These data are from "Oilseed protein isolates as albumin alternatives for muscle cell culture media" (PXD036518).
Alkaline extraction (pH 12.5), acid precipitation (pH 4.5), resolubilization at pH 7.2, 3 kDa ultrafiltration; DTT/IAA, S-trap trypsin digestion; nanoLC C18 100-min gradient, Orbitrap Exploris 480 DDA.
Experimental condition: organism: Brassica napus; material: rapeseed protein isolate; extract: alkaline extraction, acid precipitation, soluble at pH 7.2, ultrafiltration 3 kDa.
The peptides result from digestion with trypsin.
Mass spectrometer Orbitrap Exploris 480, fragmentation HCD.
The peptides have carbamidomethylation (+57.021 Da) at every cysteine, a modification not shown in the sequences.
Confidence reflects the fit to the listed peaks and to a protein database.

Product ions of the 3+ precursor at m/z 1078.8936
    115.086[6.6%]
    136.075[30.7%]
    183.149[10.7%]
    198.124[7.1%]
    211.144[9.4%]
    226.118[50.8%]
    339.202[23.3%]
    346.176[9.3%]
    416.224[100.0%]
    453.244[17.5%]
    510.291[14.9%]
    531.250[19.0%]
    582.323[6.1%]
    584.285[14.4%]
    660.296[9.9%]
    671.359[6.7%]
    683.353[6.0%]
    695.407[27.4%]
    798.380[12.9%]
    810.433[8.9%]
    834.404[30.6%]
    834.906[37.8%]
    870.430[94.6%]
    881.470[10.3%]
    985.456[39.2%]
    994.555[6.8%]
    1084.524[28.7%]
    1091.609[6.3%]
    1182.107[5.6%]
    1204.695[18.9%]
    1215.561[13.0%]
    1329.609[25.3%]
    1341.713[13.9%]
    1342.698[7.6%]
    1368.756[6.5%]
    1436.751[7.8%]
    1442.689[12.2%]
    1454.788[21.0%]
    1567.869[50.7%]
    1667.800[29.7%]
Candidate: VTYPIIADPNKEIIPQLNMVDPIEN[Deamidated]GPSR
How sure: fairly confident
Chemical formula: C144H232N36O46S; Calculated monoisotopic mass: 3233.6642 Da; Precursor error: -1.6 ppm; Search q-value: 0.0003; Neutral mass: 3233.659 Da; Residues the ladder does not order: V1-E12, P15-Q16, P22-I23, G26-R29
Peak assignments:
ion	m/z
Y immonium	136.075
internal PI-CO	183.149
internal PQ-CO	198.124
internal PI	211.144
internal PQ	226.118
internal IPQ	339.202
b3-H2O	346.176
y4	416.224
internal PQLN	453.244
internal PIIAD	510.291
y5	531.250
internal PNKEI	582.323
internal PQLNM	584.285
y6	660.296
b12²⁺	671.359
internal PQLNMV	683.353
internal PNKEII	695.407
y15²⁺	834.404
y15²⁺ isotope	834.906
y8	870.430
y9	985.456
y10	1084.524
y11	1215.561
y12	1329.609
b12	1341.713
y13	1442.689
b13	1454.788
b14	1567.869
y15	1667.800